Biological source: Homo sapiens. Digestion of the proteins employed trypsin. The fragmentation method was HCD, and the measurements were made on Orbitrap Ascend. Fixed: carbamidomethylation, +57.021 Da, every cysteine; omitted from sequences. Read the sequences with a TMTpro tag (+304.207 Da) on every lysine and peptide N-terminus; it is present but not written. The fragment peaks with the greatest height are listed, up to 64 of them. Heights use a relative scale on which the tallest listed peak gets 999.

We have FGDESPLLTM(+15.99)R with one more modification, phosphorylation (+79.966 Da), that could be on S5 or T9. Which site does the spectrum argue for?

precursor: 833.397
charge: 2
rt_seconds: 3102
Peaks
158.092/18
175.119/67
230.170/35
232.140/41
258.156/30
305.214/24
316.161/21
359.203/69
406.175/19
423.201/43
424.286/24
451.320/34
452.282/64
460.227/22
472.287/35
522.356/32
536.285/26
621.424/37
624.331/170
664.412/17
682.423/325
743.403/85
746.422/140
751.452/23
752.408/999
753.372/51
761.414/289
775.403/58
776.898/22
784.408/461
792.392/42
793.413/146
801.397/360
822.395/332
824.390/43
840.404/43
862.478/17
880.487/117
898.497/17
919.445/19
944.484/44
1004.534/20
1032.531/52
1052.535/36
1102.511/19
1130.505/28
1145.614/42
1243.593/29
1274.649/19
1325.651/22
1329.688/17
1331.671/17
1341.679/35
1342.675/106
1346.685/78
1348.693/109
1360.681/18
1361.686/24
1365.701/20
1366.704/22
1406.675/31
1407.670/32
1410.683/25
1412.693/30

S5 is the site: FGDES(+79.97)PLLTM(+15.99)R. The signal assigned to y3 at 423.201, y6 at 746.422 and b8 at 1243.593 is compatible with S5 and not with T9.

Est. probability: 99%
Peak annotations: 175.119 is y1 | 423.201 is y3 | 536.285 is y4 | 746.422 is y6 | 452.282 is b1 | 624.331 is b3 | 753.372 is b4 | 1130.505 is b7 | 1243.593 is b8 | 158.092 is y1-NH3 | 258.156 is y2-CH4SO | 359.203 is y3-CH4SO | 406.175 is y3-NH3 | 472.287 is y4-CH4SO | 682.423 is y6-CH4SO | 944.484 is y8-H3PO4 | 822.395 is b5-H3PO4 | 919.445 is b6-H3PO4 | 1032.531 is b7-H3PO4 | 1145.614 is b8-H3PO4 | 424.286 is a1 | 1102.511 is a7 | 784.408 is precursor-H3PO4(2+) | 801.397 is precursor-CH4SO(2+) | 824.390 is precursor-H2O(2+) | 305.214 is tag ion